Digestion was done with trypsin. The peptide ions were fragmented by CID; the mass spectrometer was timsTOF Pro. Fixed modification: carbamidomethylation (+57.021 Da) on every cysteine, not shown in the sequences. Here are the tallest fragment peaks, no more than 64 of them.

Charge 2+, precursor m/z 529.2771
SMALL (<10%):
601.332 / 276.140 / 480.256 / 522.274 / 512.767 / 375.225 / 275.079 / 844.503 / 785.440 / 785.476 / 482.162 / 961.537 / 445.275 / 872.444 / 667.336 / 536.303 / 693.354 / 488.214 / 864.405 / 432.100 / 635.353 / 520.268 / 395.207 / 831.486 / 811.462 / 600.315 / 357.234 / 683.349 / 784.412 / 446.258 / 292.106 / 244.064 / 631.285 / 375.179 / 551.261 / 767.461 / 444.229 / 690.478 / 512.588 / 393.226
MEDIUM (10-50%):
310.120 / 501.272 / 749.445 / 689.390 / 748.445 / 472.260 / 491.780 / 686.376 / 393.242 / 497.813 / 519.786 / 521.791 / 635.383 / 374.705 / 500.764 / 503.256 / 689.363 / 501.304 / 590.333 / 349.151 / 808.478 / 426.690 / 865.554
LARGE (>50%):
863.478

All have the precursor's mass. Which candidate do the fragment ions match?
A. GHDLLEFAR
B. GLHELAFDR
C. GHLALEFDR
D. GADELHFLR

It is A, GHDLLEFAR. Totals of matched b and y ions: 7 for A, 2 for B, 2 for C and 1 for D.

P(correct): 0.99
What each peak is:
292.106,b3-H2O+
310.120,b3+
393.226,y3+
500.764,y8++
520.268,prec-H2O++
522.274,y4+
635.353,y5+
748.445,y6+
863.478,y7+